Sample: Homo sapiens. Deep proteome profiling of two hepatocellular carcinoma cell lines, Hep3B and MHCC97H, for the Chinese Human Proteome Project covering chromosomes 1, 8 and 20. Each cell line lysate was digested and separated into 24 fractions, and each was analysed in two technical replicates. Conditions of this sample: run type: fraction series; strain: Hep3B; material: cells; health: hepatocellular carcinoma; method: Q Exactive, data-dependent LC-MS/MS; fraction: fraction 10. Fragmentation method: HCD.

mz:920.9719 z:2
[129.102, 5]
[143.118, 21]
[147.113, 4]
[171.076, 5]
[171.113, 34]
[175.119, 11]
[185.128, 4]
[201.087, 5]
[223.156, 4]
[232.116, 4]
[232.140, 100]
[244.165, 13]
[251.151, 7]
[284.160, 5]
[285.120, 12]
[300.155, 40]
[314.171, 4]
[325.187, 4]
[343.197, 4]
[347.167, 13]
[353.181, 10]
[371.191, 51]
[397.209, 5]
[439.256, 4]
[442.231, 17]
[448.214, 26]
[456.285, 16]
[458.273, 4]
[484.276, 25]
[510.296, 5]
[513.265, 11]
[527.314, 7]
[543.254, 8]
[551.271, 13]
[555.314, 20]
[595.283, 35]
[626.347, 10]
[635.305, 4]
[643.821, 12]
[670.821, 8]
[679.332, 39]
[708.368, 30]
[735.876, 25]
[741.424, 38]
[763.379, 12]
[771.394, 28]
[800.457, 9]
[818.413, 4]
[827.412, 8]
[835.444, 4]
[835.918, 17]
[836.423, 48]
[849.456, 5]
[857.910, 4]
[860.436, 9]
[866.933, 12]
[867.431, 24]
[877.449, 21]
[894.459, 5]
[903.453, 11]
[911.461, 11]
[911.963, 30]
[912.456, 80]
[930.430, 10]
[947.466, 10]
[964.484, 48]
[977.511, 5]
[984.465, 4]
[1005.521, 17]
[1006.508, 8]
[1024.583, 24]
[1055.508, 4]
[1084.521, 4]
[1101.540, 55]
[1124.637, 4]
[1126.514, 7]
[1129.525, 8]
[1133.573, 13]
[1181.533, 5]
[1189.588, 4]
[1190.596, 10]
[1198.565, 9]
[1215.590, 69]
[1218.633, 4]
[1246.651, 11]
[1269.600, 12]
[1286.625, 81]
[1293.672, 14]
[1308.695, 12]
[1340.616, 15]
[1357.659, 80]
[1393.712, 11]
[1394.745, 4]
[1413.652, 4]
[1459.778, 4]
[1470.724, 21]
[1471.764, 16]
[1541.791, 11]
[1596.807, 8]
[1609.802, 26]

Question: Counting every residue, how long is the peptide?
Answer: It has 17 residues.

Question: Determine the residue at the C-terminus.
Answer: It is arginine (R).

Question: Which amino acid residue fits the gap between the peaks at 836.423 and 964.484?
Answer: The observed gap, 128.061, agrees with the residue mass of glutamine (Q), 128.059.

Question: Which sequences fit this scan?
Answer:
- GLEALAANHQQLFTDGR: 99%

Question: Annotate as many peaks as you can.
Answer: y(1) +R at 175.119, y(2) +G at 232.140, y(3) +D at 347.167, y(4) +T at 448.214, y(5) +F at 595.283, y(6) +L at 708.368, y(7) +Q at 836.423, y(8) +Q at 964.484, y(9) +H at 1101.540, y(9) 2+ at 551.271, y(10) +N at 1215.590, y(11) +A at 1286.625, y(11) 2+ at 643.821, y(12) +A at 1357.659, y(12) 2+ at 679.332, y(13) 2+ +L at 735.876, y(14) +A at 1541.791, y(14) 2+ at 771.394, y(15) 2+ +E at 835.918, b(2) +GL at 171.113, b(3) +E at 300.155, b(4) +A at 371.191, b(5) +L at 484.276, b(6) +A at 555.314, b(7) +A at 626.347, b(9) +NH at 877.449, b(10) +Q at 1005.521, b(11) +Q at 1133.573, b(12) +L at 1246.651, b(13) +F at 1393.712, b(15) +TD at 1609.802, y(7)-H2O at 818.413, y(8)-NH3 at 947.466, y(9)-NH3 at 1084.521, y(10)-NH3 at 1198.565, y(11)-NH3 at 1269.600, y(11)-NH3 2+ at 635.305, y(12)-NH3 at 1340.616, y(12)-NH3 2+ at 670.821, y(15)-NH3 2+ at 827.412, b(4)-H2O at 353.181, b(9)-NH3 at 860.436, a(2) at 143.118, a(4) at 343.197, a(5) at 456.285, a(9) at 849.456, a(10) at 977.511, parent-H2O 2+ at 911.963, parent-NH3 2+ at 912.456, internal-AL at 185.128, internal-EA at 201.087, internal-LEA at 314.171

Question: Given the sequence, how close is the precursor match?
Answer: The error is +3.5 ppm relative to the theoretical m/z of 920.9687.